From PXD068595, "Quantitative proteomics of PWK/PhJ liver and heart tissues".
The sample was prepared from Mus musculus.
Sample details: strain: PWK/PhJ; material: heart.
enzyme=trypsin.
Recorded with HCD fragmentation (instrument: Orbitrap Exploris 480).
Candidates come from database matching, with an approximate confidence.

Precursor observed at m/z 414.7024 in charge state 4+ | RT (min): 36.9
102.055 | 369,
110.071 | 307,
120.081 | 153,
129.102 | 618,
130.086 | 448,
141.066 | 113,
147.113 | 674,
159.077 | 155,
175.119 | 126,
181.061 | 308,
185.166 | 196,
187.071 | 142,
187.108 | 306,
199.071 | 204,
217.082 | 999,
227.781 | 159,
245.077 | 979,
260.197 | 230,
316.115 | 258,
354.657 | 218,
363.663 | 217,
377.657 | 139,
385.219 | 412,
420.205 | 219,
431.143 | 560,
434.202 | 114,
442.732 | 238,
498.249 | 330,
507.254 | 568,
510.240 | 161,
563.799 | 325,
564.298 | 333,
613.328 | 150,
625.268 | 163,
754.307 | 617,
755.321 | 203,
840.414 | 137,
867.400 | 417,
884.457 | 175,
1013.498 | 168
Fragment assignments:
102.06,immonium E
110.07,immonium H
129.10,y1-H2O
130.09,y1-NH3
147.11,y1
159.08,int AD-CO
187.07,int AD
217.08,a2
245.08,b2
260.20,y2
316.12,b3
385.22,y6++
431.14,b4
442.73,y7++
498.25,y8-H2O++
507.25,y8++
510.24,int DRTH
563.80,y9++
564.30,y9++ 13C
613.33,y10++
884.46,y7
1013.50,y8
Candidate: DEADVLEDDRTHIK, 0.99
Modifications: none | Calculated monoisotopic mass: 1654.7798 Da | Intensity explained: 68% | Organism: Mus musculus | Precursor neutral mass: 1654.780 Da | Residues whose order the peaks leave open: D1-E2, D9-H12